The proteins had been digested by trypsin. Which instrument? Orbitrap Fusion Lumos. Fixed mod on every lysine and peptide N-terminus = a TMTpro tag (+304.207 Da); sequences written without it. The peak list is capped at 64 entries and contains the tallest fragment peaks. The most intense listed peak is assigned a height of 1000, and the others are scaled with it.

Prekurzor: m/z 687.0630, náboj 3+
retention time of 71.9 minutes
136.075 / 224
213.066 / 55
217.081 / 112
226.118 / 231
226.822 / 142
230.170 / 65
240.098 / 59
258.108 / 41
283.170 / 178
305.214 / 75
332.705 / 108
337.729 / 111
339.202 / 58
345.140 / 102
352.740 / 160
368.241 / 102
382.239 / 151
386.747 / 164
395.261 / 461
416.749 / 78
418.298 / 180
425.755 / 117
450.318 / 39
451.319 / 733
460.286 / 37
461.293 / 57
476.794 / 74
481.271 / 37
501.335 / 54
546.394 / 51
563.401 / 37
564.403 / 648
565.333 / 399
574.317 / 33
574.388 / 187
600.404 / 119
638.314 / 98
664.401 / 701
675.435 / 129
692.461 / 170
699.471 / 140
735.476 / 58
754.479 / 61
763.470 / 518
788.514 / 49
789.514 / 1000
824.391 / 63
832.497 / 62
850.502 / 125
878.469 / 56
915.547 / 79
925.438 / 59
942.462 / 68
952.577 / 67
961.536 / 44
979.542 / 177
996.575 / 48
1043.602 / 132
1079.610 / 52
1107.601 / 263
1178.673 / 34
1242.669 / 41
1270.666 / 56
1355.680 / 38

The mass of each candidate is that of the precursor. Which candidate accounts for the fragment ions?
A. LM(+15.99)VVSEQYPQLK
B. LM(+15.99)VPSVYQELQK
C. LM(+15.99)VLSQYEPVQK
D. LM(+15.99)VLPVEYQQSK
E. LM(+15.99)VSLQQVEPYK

A

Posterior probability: 99%
Ions assigned:
451.319 y(1)
564.403 y(2)
692.461 y(3)
789.514 y(4)
395.261 y(4) 2+
952.577 y(5)
476.794 y(5) 2+
418.298 b(1)
565.333 b(2)
664.401 b(3)
763.470 b(4)
850.502 b(5)
979.542 b(6)
1107.601 b(7)
1270.666 b(8)
546.394 y(2)-H2O
675.435 y(3)-NH3
386.747 y(4)-NH3 2+
501.335 b(2)-CH4SO
600.404 b(3)-CH4SO
699.471 b(4)-CH4SO
832.497 b(5)-H2O
915.547 b(6)-CH4SO
961.536 b(6)-H2O
1043.602 b(7)-CH4SO
735.476 a(4)
1079.610 a(7)
1242.669 a(8)
217.081 internal SE
226.118 internal PQ
240.098 internal EQ-H2O
258.108 internal EQ
339.202 internal PQL
345.140 internal SEQ
136.075 Y immonium
305.214 tag ion